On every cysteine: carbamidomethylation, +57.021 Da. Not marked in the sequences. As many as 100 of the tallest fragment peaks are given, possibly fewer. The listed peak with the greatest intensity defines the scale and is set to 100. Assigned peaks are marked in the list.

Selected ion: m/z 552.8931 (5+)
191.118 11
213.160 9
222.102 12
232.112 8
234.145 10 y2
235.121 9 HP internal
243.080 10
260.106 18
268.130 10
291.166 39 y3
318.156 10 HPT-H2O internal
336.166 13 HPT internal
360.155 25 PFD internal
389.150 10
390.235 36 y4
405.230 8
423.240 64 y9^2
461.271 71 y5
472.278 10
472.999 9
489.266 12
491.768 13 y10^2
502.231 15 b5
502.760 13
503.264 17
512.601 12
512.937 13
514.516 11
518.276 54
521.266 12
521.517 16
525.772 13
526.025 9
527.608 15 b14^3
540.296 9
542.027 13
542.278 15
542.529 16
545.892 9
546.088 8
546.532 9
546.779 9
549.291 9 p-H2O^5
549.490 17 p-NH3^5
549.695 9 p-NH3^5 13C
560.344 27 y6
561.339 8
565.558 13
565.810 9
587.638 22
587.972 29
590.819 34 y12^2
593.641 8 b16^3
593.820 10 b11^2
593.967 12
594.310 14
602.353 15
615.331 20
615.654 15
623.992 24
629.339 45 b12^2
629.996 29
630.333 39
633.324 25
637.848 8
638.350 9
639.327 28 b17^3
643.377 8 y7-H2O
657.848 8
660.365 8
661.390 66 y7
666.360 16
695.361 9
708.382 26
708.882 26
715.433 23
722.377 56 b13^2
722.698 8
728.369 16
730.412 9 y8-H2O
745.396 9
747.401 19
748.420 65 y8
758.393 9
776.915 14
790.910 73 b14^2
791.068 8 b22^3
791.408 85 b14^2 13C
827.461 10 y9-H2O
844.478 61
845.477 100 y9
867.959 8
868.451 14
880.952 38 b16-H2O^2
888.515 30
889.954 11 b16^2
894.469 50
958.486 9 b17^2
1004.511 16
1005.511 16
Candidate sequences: {"AAPFDRRATSLAWHPTHPSTVAVGSK": "99%"}
Mods: none
Chemical formula: C123H190N38O35
Error: +1.3 ppm
Intensity explained: 50%
Backbone bonds with an ion: 14 of 25
Protein's organism: Homo sapiens
Precursor neutral mass: 2759.429 Da

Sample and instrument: Organism: Homo sapiens. Experimental condition: strain: U2OS; treatment: hydroxyurea; time: 24 h; extract: His10-SUMO-2 conjugate purification (denaturing). The peptides come from proteins digested with trypsin. Which fragmentation method? HCD.